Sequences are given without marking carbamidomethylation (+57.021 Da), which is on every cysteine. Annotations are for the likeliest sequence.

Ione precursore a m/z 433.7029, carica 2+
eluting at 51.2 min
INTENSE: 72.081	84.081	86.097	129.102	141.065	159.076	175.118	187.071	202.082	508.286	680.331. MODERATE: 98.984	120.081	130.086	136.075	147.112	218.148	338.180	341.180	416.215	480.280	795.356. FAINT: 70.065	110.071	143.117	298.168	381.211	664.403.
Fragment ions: y(1) +R at 175.118, y(2) +Y at 338.180, y(4) +GL at 508.286, y(6) +GD at 680.331, y(7) +D at 795.356, b(2) +AD at 187.071, a(2) at 159.076, imm(L/I) at 86.097, imm(Y) at 136.075
Hits: {"ADGDGLYR": 0.99}
PTMs: none; Chemical formula: C36H55N11O14; Calculated mass: 865.3930 Da; Precursor mass error: -2.0 ppm; Matched intensity: 43%; Backbone bonds with an ion: 5 of 7; Species: Pseudomonas putida; Precursor neutral mass: 865.391 Da; Order not shown by the fragments: G3-D4, G5-L6

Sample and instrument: The sample was prepared from Pseudomonas putida KT2440. Sample conditions: strain: PaW85 (KT2440 isogenic); material: whole cells; genotype: wild type; medium: M9 glucose + casamino acids; time: mid-log phase. Protein digestion was performed with trypsin. Instrument: LTQ Orbitrap XL.